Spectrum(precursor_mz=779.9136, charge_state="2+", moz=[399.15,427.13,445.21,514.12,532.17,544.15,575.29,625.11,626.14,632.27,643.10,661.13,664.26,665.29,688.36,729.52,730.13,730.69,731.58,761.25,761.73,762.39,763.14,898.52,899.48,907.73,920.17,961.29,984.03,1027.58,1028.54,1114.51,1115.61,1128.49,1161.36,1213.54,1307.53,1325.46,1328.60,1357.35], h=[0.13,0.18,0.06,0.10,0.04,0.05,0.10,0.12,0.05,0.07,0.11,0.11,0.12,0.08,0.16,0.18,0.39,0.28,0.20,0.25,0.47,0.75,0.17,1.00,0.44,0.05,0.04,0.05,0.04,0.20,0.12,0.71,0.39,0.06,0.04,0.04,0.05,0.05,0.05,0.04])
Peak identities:
575.29: y5
688.36: y6 +I
898.52: y8 +PI
1027.58: y9 +E
1114.51: y10 +S
1213.54: y11 +V
1328.60: y12 +D
445.21: b4
532.17: b5 +S
661.13: b6 +E
427.13: b4-H2O
514.12: b5-H2O
643.10: b6-H2O
1307.53: b12-H2O
899.48: y8 iso1
1028.54: y9 iso1
1115.61: y10 iso1
Call: ETDVSEPIIDLLSK (confidence 99%)
Modifications: none | Elemental formula: C68H115N15O26 | Calculated mass: 1557.8138 Da | Mass error: -0.7 ppm | Explained intensity: 51% | Bonds covered: 7 of 13 | Measured neutral mass: 1557.813 Da

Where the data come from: The sample was taken from Saccharomyces cerevisiae. Experimental condition: material: Rad3-protein A immunoprecipitate (TFIIH) from whole-cell extract; medium: CSM minus leucine; extract: IgG pull-down, TEV elution, trypsin digest. Enzymatic digestion was performed using trypsin. Mass spectrometer used: Orbitrap Eclipse. Fragment masses are of low resolution, good to about 0.5 m/z.